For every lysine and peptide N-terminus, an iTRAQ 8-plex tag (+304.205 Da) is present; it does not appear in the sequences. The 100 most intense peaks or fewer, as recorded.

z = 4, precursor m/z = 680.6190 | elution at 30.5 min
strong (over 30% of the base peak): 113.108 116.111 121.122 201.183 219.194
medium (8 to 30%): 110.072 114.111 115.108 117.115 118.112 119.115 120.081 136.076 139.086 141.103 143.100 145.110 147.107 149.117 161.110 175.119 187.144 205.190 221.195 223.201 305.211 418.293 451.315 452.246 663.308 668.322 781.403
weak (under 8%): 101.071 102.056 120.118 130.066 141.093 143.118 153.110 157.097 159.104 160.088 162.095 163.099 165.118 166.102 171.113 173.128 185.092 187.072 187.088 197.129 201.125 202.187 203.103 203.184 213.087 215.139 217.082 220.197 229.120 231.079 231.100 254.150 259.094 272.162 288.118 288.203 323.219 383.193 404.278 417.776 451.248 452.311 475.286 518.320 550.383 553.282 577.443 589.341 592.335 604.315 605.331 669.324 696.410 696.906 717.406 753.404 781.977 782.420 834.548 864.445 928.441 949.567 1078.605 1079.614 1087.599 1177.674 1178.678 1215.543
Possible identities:
1. M[Oxidation]TDIM[Oxidation]TEGITIVEDINKR [secure, 99%]
Elemental formula: C101[13C]14H199N29[15N]2O39S2
Theoretical neutral mass: 2718.4393 Da
Precursor mass error: +2.8 ppm
Cleavages seen: 12 of 17
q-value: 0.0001
Interpreted peaks: y(1) (175.119) | y(4) (834.548) | y(4)++ (417.776) | y(5) (949.567) | y(5)++ (475.286) | y(6) (1078.605) | y(7) (1177.674) | y(7)++ (589.341) | y(9)++ (696.410) | b(1) (452.246) | b(2) (553.282) | b(3) (668.322) | b(4) (781.403) | b(5) (928.441) | b(8) (1215.543) | b(4)-CH4SO (717.406) | b(5)-CH4SO (864.445) | a(4) (753.404) | immonium E (102.056) | cleaved tag (305.211) | tag reporter (113.108) | tag reporter (114.111) | tag reporter (115.108) | tag reporter (116.111) | tag reporter (117.115) | tag reporter (118.112) | tag reporter (119.115) | tag reporter (120.118) | tag reporter (121.122) | b(3) 13C (669.324) | y(9)++ 13C (696.906) | y(6) 13C (1079.614) | y(7) 13C (1178.678)

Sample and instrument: The sample was sourced from Acanthochromis polyacanthus. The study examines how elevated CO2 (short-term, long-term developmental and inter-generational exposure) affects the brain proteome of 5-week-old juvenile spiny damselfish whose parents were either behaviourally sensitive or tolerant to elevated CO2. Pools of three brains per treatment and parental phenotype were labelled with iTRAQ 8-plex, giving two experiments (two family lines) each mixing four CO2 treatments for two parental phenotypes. Sample conditions: material: whole brain; time: juvenile, 5 weeks old; extract: protein, tryptic peptides, SCX fractionated; mixed channels: control and elevated CO2 (short-term, long-term, inter-generational) for sensitive and tolerant parental phenotypes. Proteolysis: trypsin. The data come from Q Exactive HF.